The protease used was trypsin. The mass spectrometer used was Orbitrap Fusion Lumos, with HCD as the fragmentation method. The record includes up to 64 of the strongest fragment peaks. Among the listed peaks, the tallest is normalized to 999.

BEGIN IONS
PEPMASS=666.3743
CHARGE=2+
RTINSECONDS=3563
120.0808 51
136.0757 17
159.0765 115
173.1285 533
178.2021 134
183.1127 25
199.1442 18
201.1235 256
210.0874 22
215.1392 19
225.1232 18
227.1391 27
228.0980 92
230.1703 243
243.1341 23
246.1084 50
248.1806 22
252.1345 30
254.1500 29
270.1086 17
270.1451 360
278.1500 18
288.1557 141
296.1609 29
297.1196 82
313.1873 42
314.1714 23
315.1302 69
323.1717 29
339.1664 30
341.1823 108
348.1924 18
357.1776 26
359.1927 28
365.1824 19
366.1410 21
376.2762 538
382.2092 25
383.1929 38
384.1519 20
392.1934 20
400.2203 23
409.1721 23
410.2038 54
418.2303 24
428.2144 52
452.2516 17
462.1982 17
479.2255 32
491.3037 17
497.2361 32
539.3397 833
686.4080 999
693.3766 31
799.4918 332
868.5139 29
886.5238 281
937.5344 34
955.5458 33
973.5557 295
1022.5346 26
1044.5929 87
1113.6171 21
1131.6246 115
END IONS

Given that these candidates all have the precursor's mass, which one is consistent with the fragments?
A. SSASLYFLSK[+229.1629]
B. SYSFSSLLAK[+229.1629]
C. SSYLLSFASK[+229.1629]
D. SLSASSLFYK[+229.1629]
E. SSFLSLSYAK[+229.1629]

D
Match counts for b and y ions: 3 for A, 1 for B, 1 for C, 11 for D and 1 for E.

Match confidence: near certain, 99%
Interpreted peaks:
m/z 376.2762: y(1)
m/z 539.3397: y(2)
m/z 686.4080: y(3)
m/z 799.4918: y(4)
m/z 886.5238: y(5)
m/z 973.5557: y(6)
m/z 1044.5929: y(7)
m/z 1131.6246: y(8)
m/z 201.1235: b(2)
m/z 288.1557: b(3)
m/z 359.1927: b(4)
m/z 868.5139: y(5)-H2O
m/z 955.5458: y(6)-H2O
m/z 1113.6171: y(8)-H2O
m/z 183.1127: b(2)-H2O
m/z 270.1451: b(3)-H2O
m/z 341.1823: b(4)-H2O
m/z 428.2144: b(5)-H2O
m/z 173.1285: a(2)
m/z 159.0765: internal-SA
m/z 228.0980: internal-SAS-H2O
m/z 246.1084: internal-SAS
m/z 348.1924: internal-SLF
m/z 120.0808: imm. F
m/z 136.0757: imm. Y
m/z 230.1703: whole tag